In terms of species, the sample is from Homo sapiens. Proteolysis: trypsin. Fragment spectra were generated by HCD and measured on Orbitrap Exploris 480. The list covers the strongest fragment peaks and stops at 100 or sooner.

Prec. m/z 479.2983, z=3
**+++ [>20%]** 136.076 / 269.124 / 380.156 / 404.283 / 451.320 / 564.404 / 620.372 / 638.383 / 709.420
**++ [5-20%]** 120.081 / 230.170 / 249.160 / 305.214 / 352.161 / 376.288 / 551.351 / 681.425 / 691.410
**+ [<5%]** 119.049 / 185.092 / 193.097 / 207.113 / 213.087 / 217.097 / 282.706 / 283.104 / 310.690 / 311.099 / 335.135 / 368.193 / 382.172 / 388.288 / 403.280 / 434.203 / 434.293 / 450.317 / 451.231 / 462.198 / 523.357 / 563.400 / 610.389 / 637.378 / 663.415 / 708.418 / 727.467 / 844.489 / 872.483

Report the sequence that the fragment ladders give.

For the precursor at m/z 479.2983 in charge state 3+, the neutral mass is 1434.873 Da.

y ladder, read from the C-terminal end, beginning with water plus a proton (19.018):
y1 451.320: +432.302 = K(+304.21)
y2 564.404: +113.084 = L/I
y3 727.467: +163.063 = Y
Difference between MH+ and the last y ion: 708.41 = a gap, left open

Reading from the N-terminal end, the b series starts at a proton (1.007):
b1 404.283: +403.276 = V with the terminal +304.21
b2 551.351: +147.068 = F
b3 638.383: +87.032 = S
b4 709.420: +71.037 = A
b5 872.483: +163.063 = Y
End of the b ladder to MH+ - H2O: 545.39 = maybe K(+304.21) + L/I; order not shown

Calculated mass 1434.873 Da; matched peptide [TMTpro]-VFSAYIK[TMTpro]. The mass differences alone cannot distinguish L from I.

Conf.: firm, 99%
Marked peaks:
- imm F, 120.081
- imm Y, 136.076
- y2(2+), 282.706
- whole tag, 305.214
- a1, 376.288
- b1, 404.283
- y1-NH3, 434.293
- y1, 451.320
- a2, 523.357
- b2, 551.351
- y2, 564.404
- a3, 610.389
- b3-H2O, 620.372
- b3, 638.383
- a4, 681.425
- b4-H2O, 691.410
- b4, 709.420
- y3, 727.467
- a5, 844.489
- b5, 872.483